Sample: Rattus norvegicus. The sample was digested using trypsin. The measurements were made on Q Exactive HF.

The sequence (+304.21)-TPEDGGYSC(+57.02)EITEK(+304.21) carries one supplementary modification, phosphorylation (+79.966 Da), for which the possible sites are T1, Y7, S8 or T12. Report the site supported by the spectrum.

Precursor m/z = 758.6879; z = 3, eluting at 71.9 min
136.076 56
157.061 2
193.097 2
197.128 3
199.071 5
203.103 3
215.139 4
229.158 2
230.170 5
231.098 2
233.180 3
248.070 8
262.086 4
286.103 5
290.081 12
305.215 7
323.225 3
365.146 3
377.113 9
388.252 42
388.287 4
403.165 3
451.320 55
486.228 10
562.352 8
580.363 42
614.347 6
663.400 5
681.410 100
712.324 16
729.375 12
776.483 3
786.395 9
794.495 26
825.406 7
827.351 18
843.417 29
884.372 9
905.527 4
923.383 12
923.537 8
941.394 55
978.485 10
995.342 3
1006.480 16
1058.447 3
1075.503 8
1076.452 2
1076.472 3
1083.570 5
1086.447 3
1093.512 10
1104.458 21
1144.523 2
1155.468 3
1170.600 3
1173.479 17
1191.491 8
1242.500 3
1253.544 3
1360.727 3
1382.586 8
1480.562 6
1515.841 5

b3 at 712.324, b4 at 827.351 and b6 at 941.394: consistent with T1, not with Y7. The modification must be on T1, not on S8, to fit b4 at 827.351, b6 at 941.394 and b7 at 1104.458. When tested against y3 at 681.410, y4 at 794.495 and b6 at 941.394, the placement at T1 holds and the placement at T12 does not. T1 bears the modification, and the peptide is (+304.21)-T(+79.97)PEDGGYSC(+57.02)EITEK(+304.21).

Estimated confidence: 99%
Fragment ions:
681.41 y3
136.08 immonium Y
451.32 y1
941.39 b6
580.36 y2
843.42 b6-H3PO4
794.50 y4
1104.46 b7
827.35 b4
1173.48 b8-H2O
712.32 b3
1006.48 b7-H3PO4
729.38 b4-H3PO4
290.08 int. C(+57.02)E
923.38 b6-H2O
1093.51 b8-H3PO4
486.23 b1
884.37 b5
377.11 int. SC(+57.02)E
786.40 b5-H3PO4
1382.59 b10-H3PO4
923.54 y5
1191.49 b8
562.35 y2-H2O
248.07 int. SC(+57.02)
305.22 whole tag
1480.56 b10
614.35 b3-H3PO4
663.40 y3-H2O
1083.57 y6
215.14 int. IT
262.09 int. C(+57.02)E-CO
905.53 y5-H2O
1170.60 y7
776.48 y4-H2O
1086.45 b7-H2O
1253.54 b9-H3PO4
197.13 int. IT-H2O
203.10 int. TE-CO
403.17 int. C(+57.02)EI
365.15 int. GGYS
231.10 int. TE